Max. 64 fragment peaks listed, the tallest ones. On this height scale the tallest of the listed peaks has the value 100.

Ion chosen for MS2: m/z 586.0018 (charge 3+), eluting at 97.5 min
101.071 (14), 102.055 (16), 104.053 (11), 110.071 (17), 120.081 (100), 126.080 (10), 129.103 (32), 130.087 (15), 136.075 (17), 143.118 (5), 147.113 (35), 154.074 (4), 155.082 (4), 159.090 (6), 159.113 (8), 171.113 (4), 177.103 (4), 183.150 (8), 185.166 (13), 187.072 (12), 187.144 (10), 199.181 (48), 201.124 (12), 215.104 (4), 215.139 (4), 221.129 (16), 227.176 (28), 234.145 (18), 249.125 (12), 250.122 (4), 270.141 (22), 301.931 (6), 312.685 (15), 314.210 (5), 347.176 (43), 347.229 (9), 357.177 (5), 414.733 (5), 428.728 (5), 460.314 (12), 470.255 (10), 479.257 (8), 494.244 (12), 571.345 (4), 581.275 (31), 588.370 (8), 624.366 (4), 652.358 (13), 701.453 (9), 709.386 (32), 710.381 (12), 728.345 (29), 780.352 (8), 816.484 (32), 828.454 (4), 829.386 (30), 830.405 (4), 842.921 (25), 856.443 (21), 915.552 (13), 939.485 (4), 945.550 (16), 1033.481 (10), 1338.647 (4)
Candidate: ILSVGGGAGEVDLQILSK (high)
Modified residues: none; Calculated mass: 1754.9778 Da; Precursor error: +3.3 ppm; Bonds covered: 10 of 17; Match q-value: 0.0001; Protein: Histamine N-methyltransferase (Hnmt, Q91VF2); Protein positions: 56-73; Taxon: Mus musculus
What each peak is: 199.181 a2 | 147.113 y1 | 129.103 y1-H2O | 816.484 y7 | 227.176 b2 | 234.145 y2 | 102.055 immonium E | 130.087 y1-NH3 | 101.071 immonium Q | 915.552 y8 | 460.314 y4 | 701.453 y6 | 347.229 y3 | 588.370 y5 | 357.177 int(DLQ) | 314.210 b3 | 571.345 y5-NH3

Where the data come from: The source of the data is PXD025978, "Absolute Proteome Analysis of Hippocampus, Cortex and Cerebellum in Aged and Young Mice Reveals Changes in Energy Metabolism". Species: Mus musculus. Sample details: strain: C57BL/10J; extract: SDS lysate, MED FASP LysC and trypsin digest. Digestion: trypsin. Fragmentation: HCD; instrument: Q Exactive HF.